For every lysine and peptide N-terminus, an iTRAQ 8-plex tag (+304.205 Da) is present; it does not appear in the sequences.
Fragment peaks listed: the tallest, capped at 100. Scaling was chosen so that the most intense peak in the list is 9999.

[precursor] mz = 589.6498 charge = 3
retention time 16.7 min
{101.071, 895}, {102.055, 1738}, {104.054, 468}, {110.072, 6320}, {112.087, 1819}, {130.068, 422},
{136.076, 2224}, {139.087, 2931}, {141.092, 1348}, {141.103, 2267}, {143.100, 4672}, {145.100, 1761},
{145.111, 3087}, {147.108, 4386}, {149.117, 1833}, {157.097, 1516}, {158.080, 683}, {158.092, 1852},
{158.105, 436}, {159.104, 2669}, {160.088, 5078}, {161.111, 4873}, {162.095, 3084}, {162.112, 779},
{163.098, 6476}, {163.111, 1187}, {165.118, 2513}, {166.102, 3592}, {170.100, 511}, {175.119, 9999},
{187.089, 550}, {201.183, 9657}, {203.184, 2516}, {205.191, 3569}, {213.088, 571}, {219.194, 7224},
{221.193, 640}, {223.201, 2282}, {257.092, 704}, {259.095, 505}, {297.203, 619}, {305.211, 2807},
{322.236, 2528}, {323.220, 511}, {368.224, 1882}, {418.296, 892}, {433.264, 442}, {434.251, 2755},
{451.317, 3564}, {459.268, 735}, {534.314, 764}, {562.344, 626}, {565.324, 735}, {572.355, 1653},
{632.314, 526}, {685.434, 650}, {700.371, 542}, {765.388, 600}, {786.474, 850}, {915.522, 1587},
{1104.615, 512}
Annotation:
imm E 102.055
imm M 104.054
imm R-NH3 112.087
y1-NH3+ 158.092
y1+ 175.119
cleaved tag 305.211
b1+ 434.251
y4+ 459.268
y5+ 572.355
b3-CH4SO+ 632.314
y6+ 685.434
y7+ 786.474
y8+ 915.522
Ranking:
1. EM[+15.9949]DRETLINVAR	0.99
Chemical formula: C66[13C]7H127N22[15N]O25S
Calculated mass: 1765.9299 Da
Error: -1.3 ppm
Backbone bonds with an ion: 7 of 11
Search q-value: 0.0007
Precursor neutral mass: 1765.928 Da
Residues the ladder does not order: M2-R4, N9-A11

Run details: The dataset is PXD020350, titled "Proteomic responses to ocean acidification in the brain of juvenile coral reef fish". Species sampled: Acanthochromis polyacanthus. Experimental condition: material: whole brain; time: juvenile, 5 weeks old; extract: protein, tryptic peptides, SCX fractionated; mixed channels: control and elevated CO2 (short-term, long-term, inter-generational) for sensitive and tolerant parental phenotypes. The digest was prepared with trypsin. Tandem mass spectra were obtained on Q Exactive HF.